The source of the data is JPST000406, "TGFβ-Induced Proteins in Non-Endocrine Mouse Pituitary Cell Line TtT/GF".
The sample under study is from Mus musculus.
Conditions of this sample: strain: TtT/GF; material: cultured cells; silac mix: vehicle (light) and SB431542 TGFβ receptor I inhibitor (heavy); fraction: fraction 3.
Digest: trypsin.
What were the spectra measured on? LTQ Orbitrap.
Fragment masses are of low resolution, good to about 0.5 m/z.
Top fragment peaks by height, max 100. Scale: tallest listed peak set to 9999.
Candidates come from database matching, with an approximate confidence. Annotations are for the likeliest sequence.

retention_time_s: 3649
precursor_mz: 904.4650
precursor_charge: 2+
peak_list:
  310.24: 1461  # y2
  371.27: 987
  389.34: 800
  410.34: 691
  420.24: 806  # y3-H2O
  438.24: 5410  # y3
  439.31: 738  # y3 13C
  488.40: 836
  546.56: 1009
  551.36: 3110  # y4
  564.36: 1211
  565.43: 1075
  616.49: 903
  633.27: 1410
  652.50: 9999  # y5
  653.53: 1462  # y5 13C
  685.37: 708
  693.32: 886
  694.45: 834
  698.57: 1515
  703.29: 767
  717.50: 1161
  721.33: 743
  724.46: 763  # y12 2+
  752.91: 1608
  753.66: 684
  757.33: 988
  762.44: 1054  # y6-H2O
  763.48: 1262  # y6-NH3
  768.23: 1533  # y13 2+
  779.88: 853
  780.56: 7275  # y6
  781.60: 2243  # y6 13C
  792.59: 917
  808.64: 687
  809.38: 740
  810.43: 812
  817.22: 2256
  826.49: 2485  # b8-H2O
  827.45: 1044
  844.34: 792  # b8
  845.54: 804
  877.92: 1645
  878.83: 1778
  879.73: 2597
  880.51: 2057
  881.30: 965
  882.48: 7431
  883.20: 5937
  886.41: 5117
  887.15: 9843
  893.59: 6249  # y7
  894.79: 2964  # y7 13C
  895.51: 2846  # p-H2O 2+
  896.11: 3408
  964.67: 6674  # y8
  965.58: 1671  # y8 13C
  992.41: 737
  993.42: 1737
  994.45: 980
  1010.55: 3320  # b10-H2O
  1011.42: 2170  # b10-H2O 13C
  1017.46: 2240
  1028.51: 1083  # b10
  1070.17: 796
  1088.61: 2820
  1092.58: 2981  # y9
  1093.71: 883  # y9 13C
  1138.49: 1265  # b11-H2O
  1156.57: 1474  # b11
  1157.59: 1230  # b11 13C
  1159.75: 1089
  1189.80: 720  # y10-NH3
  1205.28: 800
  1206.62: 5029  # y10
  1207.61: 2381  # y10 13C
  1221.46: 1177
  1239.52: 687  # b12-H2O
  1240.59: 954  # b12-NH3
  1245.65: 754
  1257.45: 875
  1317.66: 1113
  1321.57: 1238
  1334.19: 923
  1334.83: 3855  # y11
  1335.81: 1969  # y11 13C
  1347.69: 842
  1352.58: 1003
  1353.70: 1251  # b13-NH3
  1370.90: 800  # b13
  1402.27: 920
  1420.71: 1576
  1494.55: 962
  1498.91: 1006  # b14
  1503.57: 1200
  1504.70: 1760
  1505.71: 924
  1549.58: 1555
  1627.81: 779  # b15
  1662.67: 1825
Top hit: EGSSLQNQALQTLQER(+6)
Match probability: 0.99
Modifications: a heavy SILAC label on R16 | Molecular formula: C67[13C]6H124N24O29 | Calculated mass: 1806.9167 Da | Mass error: -0.7 ppm | Share of listed intensity explained: 49% | Bonds covered: 13 of 15 | Protein: Golgin subfamily A member 5 (Golga5, Q9QYE6) | Protein positions: 336-351 | Protein's organism: Mus musculus